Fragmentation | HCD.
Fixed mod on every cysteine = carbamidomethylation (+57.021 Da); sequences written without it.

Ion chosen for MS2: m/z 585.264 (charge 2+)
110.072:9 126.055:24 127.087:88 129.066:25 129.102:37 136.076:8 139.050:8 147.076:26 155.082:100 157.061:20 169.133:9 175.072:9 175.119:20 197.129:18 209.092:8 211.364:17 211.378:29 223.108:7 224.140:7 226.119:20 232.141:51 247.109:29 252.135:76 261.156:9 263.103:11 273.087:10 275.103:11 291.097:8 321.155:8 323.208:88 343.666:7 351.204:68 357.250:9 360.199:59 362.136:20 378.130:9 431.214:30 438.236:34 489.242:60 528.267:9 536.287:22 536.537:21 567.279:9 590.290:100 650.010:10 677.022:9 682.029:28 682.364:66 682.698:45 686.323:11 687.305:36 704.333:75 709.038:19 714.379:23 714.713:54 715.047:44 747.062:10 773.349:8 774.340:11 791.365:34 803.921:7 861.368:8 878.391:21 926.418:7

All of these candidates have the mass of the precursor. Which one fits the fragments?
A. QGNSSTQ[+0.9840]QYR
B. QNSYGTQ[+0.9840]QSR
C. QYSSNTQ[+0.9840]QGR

C.

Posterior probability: 0.90
Competing matches: QYSSNTQQ[+0.9840]GR (0.10)
Fragment annotation (first sequence): 590.290: y5 | 704.333: y6 | 489.242: y4 | 360.199: y3 | 232.141: y2 | 687.305: y6-NH3 | 791.365: y7 | 878.391: y8 | 175.119: y1 | 362.136: b3-NH3 | 686.323: y6-H2O | 774.340: y7-NH3 | 275.103: b2-NH3 | 136.076: immonium Y | 773.349: y7-H2O | 861.368: y8-NH3 | 343.666: y6-H2O++